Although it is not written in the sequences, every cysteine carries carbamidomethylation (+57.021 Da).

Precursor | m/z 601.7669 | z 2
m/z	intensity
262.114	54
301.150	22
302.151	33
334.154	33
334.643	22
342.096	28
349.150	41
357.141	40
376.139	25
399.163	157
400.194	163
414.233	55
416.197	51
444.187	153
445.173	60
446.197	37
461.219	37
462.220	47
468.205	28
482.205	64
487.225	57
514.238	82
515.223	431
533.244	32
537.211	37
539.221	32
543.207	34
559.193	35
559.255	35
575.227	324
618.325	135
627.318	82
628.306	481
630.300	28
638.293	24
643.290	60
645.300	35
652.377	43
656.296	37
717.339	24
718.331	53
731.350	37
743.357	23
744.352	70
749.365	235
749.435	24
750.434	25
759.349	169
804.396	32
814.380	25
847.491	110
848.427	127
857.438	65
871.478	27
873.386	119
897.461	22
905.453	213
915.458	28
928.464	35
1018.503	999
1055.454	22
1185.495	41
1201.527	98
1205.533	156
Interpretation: [Acetyl]-ERCSRCHR
Match probability: 60%
Neutral mass: 1201.519 Da
Explained peaks: 575.227 -> b4; 628.306 -> y4

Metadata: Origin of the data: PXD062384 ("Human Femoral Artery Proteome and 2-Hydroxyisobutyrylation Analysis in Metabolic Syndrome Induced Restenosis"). The sample analysed here came from Homo sapiens. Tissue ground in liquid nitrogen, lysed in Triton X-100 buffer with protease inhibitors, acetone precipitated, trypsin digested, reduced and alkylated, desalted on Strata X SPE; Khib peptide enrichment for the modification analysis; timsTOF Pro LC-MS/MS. The peptides come from proteins digested with trypsin. Analysis was carried out on timsTOF Pro. These are deconvoluted peaks, so an ion of higher charge, the precursor included, can appear at its 1+ m/z.